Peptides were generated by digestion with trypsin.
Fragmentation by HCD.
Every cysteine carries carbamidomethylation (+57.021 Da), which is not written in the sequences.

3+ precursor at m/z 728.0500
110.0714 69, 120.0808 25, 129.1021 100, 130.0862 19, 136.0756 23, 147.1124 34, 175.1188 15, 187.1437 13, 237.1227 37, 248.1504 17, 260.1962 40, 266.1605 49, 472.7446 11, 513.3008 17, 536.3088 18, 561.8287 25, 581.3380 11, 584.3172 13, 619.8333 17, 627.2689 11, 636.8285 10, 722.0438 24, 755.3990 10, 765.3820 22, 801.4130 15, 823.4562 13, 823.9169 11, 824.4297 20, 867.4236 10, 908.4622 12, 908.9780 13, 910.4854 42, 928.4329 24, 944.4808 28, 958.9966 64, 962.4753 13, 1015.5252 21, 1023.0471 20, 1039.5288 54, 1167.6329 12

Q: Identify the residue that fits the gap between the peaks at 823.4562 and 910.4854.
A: Gap 87.0292: serine (S), residue mass 87.0320.

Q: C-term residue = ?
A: Lysine, symbol K.

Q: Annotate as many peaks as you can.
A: y1 +K = 147.1124; y2 +L = 260.1962; y4 +FE = 536.3088; y7 +STV = 823.4562; y8 +S = 910.4854; y9 +E = 1039.5288; y10 +K = 1167.6329; y10++ = 584.3172; y11++ +A = 619.8333; y14++ +FTD = 801.4130; y16++ +TI = 908.4622; y17++ +T = 958.9966; y18++ +K = 1023.0471; b2 +HK = 266.1605; b5 +TTI = 581.3380; b8 +FTD = 944.4808; b8++ = 472.7446; b9 +A = 1015.5252; b11++ +KE = 636.8285; b15++ = 823.9169; y1-H2O = 129.1021; y1-NH3 = 130.0862; b2-H2O = 248.1504; b14-H2O++ = 765.3820; p-H2O+++ = 722.0438; immonium H = 110.0714; immonium F = 120.0808

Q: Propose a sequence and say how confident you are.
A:
  HKTTIFTDAKESSTVFELK | 0.99

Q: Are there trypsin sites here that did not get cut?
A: Uncut after K2 and K10; total 2.

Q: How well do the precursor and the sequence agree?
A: The computed m/z is 728.0512; the error is therefore -1.6 ppm.